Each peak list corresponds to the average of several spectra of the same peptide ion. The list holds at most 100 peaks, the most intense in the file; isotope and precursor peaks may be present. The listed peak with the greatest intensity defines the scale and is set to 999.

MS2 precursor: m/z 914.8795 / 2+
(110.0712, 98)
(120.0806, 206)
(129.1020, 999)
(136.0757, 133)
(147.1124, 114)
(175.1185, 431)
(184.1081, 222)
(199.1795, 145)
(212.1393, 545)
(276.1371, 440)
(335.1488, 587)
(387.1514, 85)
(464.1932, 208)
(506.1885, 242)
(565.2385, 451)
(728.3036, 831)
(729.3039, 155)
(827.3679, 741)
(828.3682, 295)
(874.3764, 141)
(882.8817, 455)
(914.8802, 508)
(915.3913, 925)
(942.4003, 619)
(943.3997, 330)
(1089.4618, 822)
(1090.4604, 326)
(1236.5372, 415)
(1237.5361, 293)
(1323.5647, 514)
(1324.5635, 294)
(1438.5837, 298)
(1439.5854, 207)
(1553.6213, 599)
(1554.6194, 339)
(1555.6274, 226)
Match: M[+15.9949]KDDSFFDVYTEC[+57.0215]R (99%)
Modified residues: oxidation on M1 and carbamidomethylation on C13; Molecular formula: C78H113N19O28S2; Matched intensity: 87%; Bonds covered: 12 of 13; Organism: Escherichia coli; Residues whose order the peaks leave open: M1-K2
Peak assignments: precursor(2+) iso1 (915.3913), y5 (728.3036), y8 (1089.4618), y6 (827.3679), y7 (942.4003), y12 (1553.6213), y2 (335.1488), b2-CH4SO (212.1393), y10 (1323.5647), precursor(2+) (914.8802), precursor-CH4SO(2+) (882.8817), y4 (565.2385), b2 (276.1371), y1 (175.1185), y9 (1236.5372), y12 iso1 (1554.6194), y7 iso1 (943.3997), y8 iso1 (1090.4604), y11 (1438.5837), y6 iso1 (828.3682), y10 iso1 (1324.5635), y9 iso1 (1237.5361), b4 (506.1885), y12 iso2 (1555.6274), y3 (464.1932), y11 iso1 (1439.5854), imm. F (120.0806), y5 iso1 (729.3039), imm. Y (136.0757)

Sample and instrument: Sample species: Escherichia coli. MS/MS fragmentation: HCD.